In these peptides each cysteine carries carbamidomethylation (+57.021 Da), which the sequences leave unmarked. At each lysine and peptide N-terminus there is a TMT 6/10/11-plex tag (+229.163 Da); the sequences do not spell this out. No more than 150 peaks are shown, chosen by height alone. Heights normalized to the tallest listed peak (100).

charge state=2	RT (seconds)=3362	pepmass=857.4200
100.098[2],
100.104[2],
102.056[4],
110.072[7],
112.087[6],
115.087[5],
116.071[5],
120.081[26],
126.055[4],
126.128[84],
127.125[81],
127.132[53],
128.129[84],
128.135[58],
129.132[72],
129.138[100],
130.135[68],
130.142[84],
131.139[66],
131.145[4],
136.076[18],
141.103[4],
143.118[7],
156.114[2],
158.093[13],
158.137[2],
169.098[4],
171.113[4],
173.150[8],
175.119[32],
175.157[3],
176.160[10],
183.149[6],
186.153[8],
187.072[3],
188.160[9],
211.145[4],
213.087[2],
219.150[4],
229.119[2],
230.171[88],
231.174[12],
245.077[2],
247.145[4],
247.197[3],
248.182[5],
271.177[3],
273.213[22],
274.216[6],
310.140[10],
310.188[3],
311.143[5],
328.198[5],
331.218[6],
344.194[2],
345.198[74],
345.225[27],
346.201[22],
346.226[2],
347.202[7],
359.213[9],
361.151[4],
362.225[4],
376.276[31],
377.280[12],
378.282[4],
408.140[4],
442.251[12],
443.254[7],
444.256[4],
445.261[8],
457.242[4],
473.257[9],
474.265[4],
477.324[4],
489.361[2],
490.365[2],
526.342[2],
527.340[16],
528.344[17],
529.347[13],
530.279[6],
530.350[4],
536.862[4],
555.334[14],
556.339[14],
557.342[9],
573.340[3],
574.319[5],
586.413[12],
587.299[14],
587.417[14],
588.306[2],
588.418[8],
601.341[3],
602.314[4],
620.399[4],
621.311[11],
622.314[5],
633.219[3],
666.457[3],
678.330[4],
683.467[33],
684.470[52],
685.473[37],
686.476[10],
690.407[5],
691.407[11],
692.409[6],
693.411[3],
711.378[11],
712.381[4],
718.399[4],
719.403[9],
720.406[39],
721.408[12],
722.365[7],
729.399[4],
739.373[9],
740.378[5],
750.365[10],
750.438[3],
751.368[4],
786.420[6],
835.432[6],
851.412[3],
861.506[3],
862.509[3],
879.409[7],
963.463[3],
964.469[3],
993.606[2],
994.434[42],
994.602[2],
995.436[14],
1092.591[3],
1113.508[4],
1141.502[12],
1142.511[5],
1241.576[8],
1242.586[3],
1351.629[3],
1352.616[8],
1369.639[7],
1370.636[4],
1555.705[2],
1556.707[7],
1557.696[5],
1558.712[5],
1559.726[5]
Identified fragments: 175.119 = y1; 345.225 = y3; 573.340 = y5; 720.406 = y6; 835.432 = y7; 1241.576 = y11; 1369.639 = y12; 345.198 = b1; 473.257 = b2; 530.279 = b3; 587.299 = b4; 750.365 = b5; 879.409 = b6; 994.434 = b7; 1141.502 = b8; 158.093 = y1-NH3; 271.177 = y2-NH3; 328.198 = y3-NH3; 457.242 = y4-NH3; 1351.629 = y12-H2O; 1352.616 = y12-NH3; 445.261 = a2; 722.365 = a5; 851.412 = a6; 1113.508 = a8; 408.140 = int. YED; 102.056 = imm(E); 112.087 = imm(R-NH3); 120.081 = imm(F); 136.076 = imm(Y); 230.171 = cleaved tag; 126.128 = reporter; 127.125 = reporter; 127.132 = reporter; 128.129 = reporter; 128.135 = reporter; 129.132 = reporter; 129.138 = reporter; 130.135 = reporter; 130.142 = reporter; 131.139 = reporter; 131.145 = reporter; 231.174 = cleaved tag isotope; 346.201 = b1 isotope; 346.226 = y3 isotope; 347.202 = b1 2nd isotope; 474.265 = b2 isotope; 588.306 = b4 isotope; 721.408 = y6 isotope; 751.368 = b5 isotope; 995.436 = b7 isotope; 1142.511 = b8 isotope; 1242.586 = y11 isotope; 1370.636 = y12 isotope
Leading candidate: DQGGYEDFVEGLR
Certainty: 99%
Modified residues: only the fixed ones
Chemical formula: C72[13C]4H113N18[15N]O26
Theoretical neutral mass: 1712.8209 Da
Error: +2.7 ppm
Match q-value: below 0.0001
Protein: Myosin light chain 1/3, skeletal muscle isoform (Myl1, P05977)
Position in protein: 119-131
Species: Mus musculus
Precursor neutral mass: 1712.825 Da
Order not shown by the fragments: V9-E10, G11-L12

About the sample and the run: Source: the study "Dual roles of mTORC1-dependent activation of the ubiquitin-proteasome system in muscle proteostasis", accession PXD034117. Biological source: Mus musculus. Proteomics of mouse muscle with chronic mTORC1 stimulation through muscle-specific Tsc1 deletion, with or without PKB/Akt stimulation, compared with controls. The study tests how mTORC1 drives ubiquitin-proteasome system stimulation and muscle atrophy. Sample conditions: material: skeletal muscle. The protease here was trypsin. The measurements were made on Q Exactive HF.